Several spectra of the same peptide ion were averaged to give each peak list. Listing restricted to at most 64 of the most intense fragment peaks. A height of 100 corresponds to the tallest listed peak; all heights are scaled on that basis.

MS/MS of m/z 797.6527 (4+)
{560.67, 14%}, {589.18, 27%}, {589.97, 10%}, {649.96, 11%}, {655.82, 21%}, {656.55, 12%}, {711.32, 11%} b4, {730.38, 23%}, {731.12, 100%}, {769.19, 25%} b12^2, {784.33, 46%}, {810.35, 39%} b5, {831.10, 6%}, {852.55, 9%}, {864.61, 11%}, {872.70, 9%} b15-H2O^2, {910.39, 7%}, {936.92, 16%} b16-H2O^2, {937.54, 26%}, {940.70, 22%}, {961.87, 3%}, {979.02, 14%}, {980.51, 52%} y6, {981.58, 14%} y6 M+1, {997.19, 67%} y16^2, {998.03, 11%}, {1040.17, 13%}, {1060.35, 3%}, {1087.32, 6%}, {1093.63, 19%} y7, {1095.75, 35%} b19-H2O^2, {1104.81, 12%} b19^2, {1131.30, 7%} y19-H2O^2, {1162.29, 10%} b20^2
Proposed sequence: [+304.2054]-SDGFVVQTGDPEGPAEGFIDPSTEK[+304.2054]
Reliability: 60%
Other possibilities: nothing close

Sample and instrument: The sample derives from Arabidopsis thaliana. For these spectra the fragmentation method was CID. Fragment masses are of low resolution, good to about 0.5 m/z.